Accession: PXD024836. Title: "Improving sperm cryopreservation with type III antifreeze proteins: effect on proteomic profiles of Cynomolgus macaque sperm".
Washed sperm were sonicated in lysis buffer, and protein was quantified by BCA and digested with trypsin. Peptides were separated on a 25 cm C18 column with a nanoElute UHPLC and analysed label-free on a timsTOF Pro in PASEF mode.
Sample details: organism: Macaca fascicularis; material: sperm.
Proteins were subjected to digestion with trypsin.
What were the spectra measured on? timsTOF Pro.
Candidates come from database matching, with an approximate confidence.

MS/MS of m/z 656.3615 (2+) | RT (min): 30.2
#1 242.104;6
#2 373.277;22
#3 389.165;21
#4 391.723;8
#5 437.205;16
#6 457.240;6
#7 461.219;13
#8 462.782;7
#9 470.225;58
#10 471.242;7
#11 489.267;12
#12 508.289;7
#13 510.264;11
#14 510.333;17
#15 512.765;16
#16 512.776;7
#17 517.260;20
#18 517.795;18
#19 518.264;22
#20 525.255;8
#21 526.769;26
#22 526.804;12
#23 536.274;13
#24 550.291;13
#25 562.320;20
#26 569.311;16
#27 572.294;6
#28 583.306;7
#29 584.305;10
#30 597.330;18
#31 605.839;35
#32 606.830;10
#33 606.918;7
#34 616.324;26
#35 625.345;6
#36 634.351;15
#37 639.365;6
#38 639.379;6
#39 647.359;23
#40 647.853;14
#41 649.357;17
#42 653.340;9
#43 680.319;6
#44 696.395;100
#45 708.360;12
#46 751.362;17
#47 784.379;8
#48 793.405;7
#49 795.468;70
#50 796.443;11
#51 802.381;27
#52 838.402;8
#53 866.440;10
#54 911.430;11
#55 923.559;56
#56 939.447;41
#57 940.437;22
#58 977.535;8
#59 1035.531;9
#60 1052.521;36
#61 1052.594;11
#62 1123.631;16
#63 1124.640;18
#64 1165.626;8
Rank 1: TSAEKVGEHILK
Confidence in the match: firm, 99%
Theoretical neutral mass: 1310.7194 Da
Bond coverage: 11 of 11
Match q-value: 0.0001
Neutral mass: 1310.708 Da
Order not shown by the fragments: none
Peak labels: 373.277 [y3], 389.165 [b4], 461.219 [b9-H2O++], 470.225 [b9++], 510.333 [y4], 517.260 [b5], 517.795 [y9-H2O++], 518.264 [b10-NH3++], 526.769 [b10++], 526.804 [y9++], 562.320 [y10++], 583.306 [b11++], 597.330 [y11-NH3++], 605.839 [y11++], 616.324 [b6], 639.379 [y5], 647.359 [precursor-H2O++], 647.853 [precursor-NH3++], 696.395 [y6], 784.379 [b8-H2O], 795.468 [y7], 802.381 [b8], 923.559 [y8], 939.447 [b9], 1052.521 [b10], 1052.594 [y9], 1123.631 [y10], 1124.640 [y10 iso1], 1165.626 [b11]